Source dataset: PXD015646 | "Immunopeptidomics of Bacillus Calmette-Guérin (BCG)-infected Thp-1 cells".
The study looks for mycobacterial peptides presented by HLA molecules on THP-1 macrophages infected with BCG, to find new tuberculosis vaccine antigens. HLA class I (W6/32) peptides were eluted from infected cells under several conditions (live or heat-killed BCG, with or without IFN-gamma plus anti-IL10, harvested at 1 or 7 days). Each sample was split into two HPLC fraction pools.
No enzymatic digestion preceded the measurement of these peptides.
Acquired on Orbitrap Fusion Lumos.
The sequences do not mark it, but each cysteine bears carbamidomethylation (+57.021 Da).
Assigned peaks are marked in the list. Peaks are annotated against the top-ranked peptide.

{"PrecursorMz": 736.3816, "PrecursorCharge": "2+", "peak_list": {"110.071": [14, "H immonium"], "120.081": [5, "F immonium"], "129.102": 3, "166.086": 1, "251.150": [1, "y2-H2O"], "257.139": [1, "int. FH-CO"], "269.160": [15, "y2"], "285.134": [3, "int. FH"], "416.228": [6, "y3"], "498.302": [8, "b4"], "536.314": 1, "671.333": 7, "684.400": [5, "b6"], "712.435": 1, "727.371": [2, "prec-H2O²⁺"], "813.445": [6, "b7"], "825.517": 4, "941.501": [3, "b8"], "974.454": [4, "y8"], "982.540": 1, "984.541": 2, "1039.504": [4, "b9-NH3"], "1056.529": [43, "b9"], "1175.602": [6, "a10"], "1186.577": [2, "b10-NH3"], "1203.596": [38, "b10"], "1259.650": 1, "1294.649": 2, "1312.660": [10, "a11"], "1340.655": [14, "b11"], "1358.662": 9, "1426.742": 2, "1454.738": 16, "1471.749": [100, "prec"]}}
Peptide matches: {"RLLDSVEQDFHL": "99%"}
Modifications: none
Intensity explained: 85%
Bonds covered: 7 of 11
From protein: Twinfilin-2 (TWF2, Q6IBS0)
Position in protein: 278-289
Measured neutral mass: 1470.749 Da
Residues whose order the peaks leave open: R1-D4, S5-V6